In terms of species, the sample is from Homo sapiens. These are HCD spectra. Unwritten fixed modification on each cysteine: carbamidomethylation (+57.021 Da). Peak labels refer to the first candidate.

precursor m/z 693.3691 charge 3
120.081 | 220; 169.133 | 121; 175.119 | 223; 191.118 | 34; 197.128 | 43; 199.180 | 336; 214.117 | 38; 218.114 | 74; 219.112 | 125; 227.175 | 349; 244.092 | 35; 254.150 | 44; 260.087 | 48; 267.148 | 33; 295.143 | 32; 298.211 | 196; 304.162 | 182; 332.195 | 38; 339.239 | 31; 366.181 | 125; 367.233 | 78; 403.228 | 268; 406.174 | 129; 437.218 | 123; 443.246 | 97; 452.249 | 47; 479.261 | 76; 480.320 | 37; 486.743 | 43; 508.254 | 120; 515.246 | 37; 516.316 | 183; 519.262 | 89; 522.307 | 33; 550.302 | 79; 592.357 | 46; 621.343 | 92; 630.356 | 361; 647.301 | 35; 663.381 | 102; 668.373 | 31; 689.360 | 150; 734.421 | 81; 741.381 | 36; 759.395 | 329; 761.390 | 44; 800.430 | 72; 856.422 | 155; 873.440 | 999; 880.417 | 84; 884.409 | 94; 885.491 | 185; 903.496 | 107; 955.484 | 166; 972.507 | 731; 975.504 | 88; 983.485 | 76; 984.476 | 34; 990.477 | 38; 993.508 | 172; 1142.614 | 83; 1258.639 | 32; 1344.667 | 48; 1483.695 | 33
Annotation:
120.081  F immonium
175.119  y1
191.118  int. AF-CO
199.180  a2
214.117  int. VN
219.112  int. AF
227.175  b2
244.092  int. NE
260.087  int. SDG
267.148  int. FF-CO
295.143  int. FF
298.211  b3
304.162  y2
332.195  int. LAF
366.181  int. AFF
403.228  y3
437.218  y7²⁺
479.261  int. LAFF
516.316  y4
592.357  b5
630.356  y5
663.381  b6
734.421  b7
741.381  y6-H2O
759.395  y6
856.422  y7-NH3
873.440  y7
955.484  y8-NH3
972.507  y8
975.504  b10-H2O
993.508  b10
1142.614  y10
1344.667  y12
Candidate: ILAFFAASDGIVNENLVER (secure, 99%)
PTMs: none | Chemical formula: C94H148N24O29 | Calculated monoisotopic mass: 2077.0844 Da | Mass error: +0.5 ppm